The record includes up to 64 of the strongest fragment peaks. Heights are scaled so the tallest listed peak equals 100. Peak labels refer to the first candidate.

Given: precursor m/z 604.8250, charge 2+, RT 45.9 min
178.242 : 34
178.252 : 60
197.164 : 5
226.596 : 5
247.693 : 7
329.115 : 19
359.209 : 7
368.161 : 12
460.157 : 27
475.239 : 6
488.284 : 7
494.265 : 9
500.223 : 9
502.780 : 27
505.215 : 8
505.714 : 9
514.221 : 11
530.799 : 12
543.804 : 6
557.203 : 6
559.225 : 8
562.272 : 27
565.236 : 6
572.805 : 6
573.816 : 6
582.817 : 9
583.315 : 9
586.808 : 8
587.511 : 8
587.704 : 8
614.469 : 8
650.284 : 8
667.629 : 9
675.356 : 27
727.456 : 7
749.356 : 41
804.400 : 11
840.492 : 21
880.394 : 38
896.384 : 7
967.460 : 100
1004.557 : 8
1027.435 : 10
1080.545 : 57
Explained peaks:
475.239 → y3
562.272 → y4
675.356 → y5
804.400 → y6
967.460 → y7
1080.545 → y8
1004.557 → b8
502.780 → b8++
494.265 → b8-NH3++
Best hit: KIYEISNRW
Chance of being right: 99%
Chemical formula: C56H85N15O15 | Calculated monoisotopic mass: 1207.6350 Da | Cleavages seen: 7 of 8 | From protein: Exosome complex component 10 (EXOSC10, Q01780) | Species: Homo sapiens | Neutral mass: 1207.635 Da
Further peaks fit a co-eluting peptide: TRNDYVMM[Oxidation]Y, 2+, precursor 604.76. Ions: y2 329.115, y3 460.157, y4 559.225, b5 650.284, b6 749.356, b7 880.394, b8 1027.435

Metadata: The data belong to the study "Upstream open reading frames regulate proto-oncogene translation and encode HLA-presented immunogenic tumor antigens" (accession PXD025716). The sample was obtained from Homo sapiens. The sample: material: CD34-enriched hematopoietic progenitor cells from mobilized blood; clinical group: benign (no hematological malignancy); extract: HLA class I peptides (W6/32 immunoaffinity); method: nano-LC-MS/MS, Orbitrap Fusion Lumos, CID, positive. Enzyme field: none; sample not digested. Fragmentation was done with CID.